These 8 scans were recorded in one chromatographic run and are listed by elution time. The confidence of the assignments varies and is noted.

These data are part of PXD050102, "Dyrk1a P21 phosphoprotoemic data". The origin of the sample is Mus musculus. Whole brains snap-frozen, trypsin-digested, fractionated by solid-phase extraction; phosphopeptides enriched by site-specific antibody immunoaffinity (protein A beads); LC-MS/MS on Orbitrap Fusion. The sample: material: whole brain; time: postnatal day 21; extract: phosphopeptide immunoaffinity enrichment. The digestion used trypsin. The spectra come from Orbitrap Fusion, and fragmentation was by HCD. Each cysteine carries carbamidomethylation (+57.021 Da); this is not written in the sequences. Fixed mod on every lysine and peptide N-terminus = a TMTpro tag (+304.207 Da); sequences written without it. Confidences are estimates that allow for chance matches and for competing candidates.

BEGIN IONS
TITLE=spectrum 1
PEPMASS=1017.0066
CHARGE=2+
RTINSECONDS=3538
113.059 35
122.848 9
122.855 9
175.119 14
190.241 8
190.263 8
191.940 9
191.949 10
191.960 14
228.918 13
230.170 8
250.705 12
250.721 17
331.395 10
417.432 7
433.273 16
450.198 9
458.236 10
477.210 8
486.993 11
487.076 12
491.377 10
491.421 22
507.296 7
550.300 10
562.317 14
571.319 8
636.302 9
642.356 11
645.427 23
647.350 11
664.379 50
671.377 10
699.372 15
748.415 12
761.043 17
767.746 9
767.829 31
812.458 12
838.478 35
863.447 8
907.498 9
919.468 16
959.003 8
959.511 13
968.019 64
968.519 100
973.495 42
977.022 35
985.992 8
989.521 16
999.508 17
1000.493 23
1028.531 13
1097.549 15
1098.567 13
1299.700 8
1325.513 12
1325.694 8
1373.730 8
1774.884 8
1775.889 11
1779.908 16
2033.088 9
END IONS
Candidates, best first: {"QEHLTDS(+79.97)PVALGPER": "99%"}
Peak assignments:
175.119,y(1)
458.236,y(4)
571.319,y(5)
642.356,y(6)
838.478,y(8)
433.273,b(1)
562.317,b(2)
699.372,b(3)
812.458,b(4)
1028.531,b(6)
907.498,y(9)-H3PO4
1097.549,b(7)-H3PO4
671.377,a(3)
968.019,prec-H3PO4 2+
968.519,prec-H3PO4 2+ M+1

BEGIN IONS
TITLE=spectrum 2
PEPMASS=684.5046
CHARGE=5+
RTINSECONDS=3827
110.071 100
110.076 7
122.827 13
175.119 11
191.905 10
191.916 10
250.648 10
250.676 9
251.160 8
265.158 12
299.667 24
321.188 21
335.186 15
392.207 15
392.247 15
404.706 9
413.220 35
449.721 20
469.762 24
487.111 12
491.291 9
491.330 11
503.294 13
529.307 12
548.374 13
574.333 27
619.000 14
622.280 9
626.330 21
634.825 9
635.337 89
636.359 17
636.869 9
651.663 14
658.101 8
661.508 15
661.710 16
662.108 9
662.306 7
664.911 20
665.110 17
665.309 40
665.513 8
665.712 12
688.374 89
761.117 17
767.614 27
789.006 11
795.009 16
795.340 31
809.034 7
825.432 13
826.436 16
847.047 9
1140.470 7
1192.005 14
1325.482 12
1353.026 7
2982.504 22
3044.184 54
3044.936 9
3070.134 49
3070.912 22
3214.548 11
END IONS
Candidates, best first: {"SHS(+79.97)ANDSEEFFREDDSGADLHNATNLR": "99%"}
Peak assignments:
175.119,y(1)
503.294,y(4)
574.333,y(5)
688.374,y(6)
825.432,y(7)
413.220,y(7) 2+
469.762,y(8) 2+
634.825,y(12) 2+
392.247,b(1)
529.307,b(2)
265.158,b(2) 2+
404.706,y(7)-NH3 2+
299.667,b(3)-H3PO4 2+
335.186,b(4)-H3PO4 2+
392.207,b(5)-H3PO4 2+
449.721,b(6)-H3PO4 2+
622.280,b(9)-H3PO4 2+
1192.005,b(19)-H3PO4 2+
664.911,prec-H3PO4 5+
110.071,immonium H
665.110,prec-H3PO4 5+ M+1
665.309,prec-H3PO4 5+ M+2
665.513,prec-H3PO4 5+ M+3

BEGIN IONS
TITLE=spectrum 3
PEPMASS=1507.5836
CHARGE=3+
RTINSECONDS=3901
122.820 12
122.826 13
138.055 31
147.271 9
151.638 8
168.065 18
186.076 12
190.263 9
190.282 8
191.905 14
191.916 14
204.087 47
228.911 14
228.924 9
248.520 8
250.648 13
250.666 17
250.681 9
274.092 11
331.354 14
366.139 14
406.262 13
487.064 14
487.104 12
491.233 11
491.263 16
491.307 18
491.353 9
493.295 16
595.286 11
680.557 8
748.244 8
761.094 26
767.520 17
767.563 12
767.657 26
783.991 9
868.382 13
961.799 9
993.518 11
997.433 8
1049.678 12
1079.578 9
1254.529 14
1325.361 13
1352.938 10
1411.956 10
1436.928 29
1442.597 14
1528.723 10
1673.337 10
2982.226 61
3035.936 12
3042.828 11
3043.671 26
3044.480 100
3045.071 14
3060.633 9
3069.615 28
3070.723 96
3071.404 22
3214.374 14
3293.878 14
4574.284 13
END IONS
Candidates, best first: unassigned

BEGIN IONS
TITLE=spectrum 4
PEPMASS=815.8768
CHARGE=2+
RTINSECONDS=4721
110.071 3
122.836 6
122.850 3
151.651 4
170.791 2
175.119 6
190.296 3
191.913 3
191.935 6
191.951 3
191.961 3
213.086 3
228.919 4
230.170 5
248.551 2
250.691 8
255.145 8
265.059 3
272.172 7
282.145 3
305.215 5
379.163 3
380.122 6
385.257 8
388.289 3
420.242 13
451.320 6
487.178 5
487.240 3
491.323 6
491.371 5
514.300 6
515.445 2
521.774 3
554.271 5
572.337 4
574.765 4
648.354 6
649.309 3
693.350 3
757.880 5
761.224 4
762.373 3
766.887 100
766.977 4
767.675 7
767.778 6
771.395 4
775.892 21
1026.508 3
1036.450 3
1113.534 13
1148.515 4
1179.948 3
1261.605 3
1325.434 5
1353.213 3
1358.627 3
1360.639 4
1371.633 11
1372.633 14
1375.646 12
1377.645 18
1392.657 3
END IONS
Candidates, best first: {"DSWS(+79.97)QEELPR": "98%"}
Peak assignments:
175.119,y(1)
272.172,y(2)
385.257,y(3)
514.300,y(4)
771.395,y(6)
420.242,b(1)
693.350,b(3)
255.145,y(2)-NH3
1026.508,y(8)-H3PO4
1113.534,y(9)-H3PO4
762.373,b(4)-H3PO4
1148.515,b(7)-H3PO4
1261.605,b(8)-H3PO4
766.887,prec-H3PO4 2+
305.215,tag ion

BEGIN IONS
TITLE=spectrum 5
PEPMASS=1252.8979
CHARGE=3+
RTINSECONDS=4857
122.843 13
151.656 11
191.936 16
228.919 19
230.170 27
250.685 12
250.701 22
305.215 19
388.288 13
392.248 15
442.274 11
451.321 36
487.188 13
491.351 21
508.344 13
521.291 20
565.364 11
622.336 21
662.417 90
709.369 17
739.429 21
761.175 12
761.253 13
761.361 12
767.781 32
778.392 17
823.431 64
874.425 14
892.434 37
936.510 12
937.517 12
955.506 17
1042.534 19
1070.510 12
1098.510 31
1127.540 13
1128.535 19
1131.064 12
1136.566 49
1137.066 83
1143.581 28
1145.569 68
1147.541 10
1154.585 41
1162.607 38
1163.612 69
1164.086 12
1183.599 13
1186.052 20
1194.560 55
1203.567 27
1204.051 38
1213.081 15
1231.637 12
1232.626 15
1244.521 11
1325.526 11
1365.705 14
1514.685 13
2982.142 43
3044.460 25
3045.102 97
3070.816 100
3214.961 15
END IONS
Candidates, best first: {"HEATS(+79.97)EEILS(+79.97)PPSDSGGPDGSVTSSEGSSGK": "55%", "HEAT(+79.97)SEEILS(+79.97)PPSDSGGPDGSVTSSEGSSGK": "30%"}
Positional isomers that this scan does not fully resolve.
Peak assignments for the first candidate:
451.321,y(1)
508.344,y(2)
739.429,y(5)
955.506,y(7)
1042.534,y(8)
1143.581,y(9)
1098.510,y(21) 2+
442.274,b(1)
1070.510,b(7)-H3PO4
1183.599,b(8)-H3PO4
305.215,tag ion

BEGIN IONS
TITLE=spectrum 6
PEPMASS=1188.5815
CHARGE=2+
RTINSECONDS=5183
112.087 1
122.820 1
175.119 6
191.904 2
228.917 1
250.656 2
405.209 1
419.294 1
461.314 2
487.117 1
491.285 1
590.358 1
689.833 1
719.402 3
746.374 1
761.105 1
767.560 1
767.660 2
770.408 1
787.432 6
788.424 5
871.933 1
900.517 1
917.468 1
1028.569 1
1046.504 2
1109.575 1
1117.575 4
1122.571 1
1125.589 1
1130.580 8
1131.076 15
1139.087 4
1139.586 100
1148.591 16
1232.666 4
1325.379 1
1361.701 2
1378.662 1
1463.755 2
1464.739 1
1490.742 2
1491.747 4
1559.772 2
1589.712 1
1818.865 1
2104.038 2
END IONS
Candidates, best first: {"REES(+79.97)EEGFQIPATITER": "99%"}
Peak assignments:
175.119,y(1)
405.209,y(3)
787.432,y(7)
900.517,y(8)
1028.569,y(9)
1232.666,y(11)
1361.701,y(12)
1490.742,y(13)
461.314,b(1)
590.358,b(2)
719.402,b(3)
1589.712,b(10)
770.408,y(7)-NH3
1559.772,y(14)-H3PO4
788.424,b(4)-H3PO4
917.468,b(5)-H3PO4
1046.504,b(6)-H3PO4
1378.662,b(9)-H3PO4
689.833,b(9)-H3PO4 2+
1491.747,b(10)-H3PO4
746.374,b(10)-H3PO4 2+
2104.038,b(16)-H3PO4
1139.586,prec-H3PO4 2+
112.087,immonium R-NH3

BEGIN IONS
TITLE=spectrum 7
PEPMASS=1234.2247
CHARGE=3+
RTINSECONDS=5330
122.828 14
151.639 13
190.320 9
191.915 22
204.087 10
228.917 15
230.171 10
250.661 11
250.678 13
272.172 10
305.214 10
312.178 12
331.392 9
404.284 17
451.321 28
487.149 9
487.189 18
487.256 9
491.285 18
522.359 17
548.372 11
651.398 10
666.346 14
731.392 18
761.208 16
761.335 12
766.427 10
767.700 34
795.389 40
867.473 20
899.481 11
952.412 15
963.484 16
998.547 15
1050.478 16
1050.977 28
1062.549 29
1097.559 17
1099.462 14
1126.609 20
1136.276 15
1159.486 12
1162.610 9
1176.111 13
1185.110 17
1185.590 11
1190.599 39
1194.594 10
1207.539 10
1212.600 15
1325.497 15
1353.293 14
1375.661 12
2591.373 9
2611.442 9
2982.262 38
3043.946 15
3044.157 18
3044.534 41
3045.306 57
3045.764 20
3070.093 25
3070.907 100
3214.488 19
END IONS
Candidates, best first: {"VM(+15.99)DEPAVQPSEPVS(+79.97)PSCDYDTETDEAK": "80%", "VM(+15.99)DEPAVQPSEPVSPS(+79.97)CDYDTETDEAK": "15%"}
Positional isomers that this scan does not fully resolve.
Peak assignments for the first candidate:
451.321,y(1)
522.359,y(2)
651.398,y(3)
766.427,y(4)
867.473,y(5)
1097.559,y(7)
1212.600,y(8)
1375.661,y(9)
1099.462,y(16) 2+
404.284,b(1)
666.346,b(3)
795.389,b(4)
963.484,b(6)
1062.549,b(7)
1190.599,b(8)
1194.594,y(8)-H2O
952.412,y(14)-H3PO4 2+
1050.478,y(16)-H3PO4 2+
731.392,b(4)-CH4SO
899.481,b(6)-CH4SO
998.547,b(7)-CH4SO
1126.609,b(8)-CH4SO
1162.610,a(8)
305.214,tag ion
1050.977,y(16)-H3PO4 2+ M+1

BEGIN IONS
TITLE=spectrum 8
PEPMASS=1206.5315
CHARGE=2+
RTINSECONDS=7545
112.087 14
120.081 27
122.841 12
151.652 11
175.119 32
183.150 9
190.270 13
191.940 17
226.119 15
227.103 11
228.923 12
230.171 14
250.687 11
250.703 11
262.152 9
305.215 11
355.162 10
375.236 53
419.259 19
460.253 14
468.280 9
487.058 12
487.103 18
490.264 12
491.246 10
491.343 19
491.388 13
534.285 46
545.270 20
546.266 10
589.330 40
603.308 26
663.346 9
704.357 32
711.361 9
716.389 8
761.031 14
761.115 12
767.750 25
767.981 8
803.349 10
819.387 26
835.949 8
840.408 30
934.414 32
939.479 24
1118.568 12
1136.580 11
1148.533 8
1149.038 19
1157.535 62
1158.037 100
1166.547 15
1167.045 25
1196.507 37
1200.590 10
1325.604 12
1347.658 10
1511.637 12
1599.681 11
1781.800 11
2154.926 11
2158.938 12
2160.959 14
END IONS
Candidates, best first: {"NDS(+79.97)LSSLDFDDDDVDLSR": "70%", "NDSLS(+79.97)SLDFDDDDVDLSR": "25%"}
Positional isomers that this scan does not fully resolve.
Peak assignments for the first candidate:
175.119,y(1)
262.152,y(2)
375.236,y(3)
490.264,y(4)
589.330,y(5)
704.357,y(6)
819.387,y(7)
934.414,y(8)
1196.507,y(10)
419.259,b(1)
534.285,b(2)
603.308,b(3)-H3PO4
716.389,b(4)-H3PO4
1118.568,b(8)-H3PO4
1157.535,prec-H3PO4 2+
112.087,immonium R-NH3
120.081,immonium F
305.215,tag ion
1158.037,prec-H3PO4 2+ M+1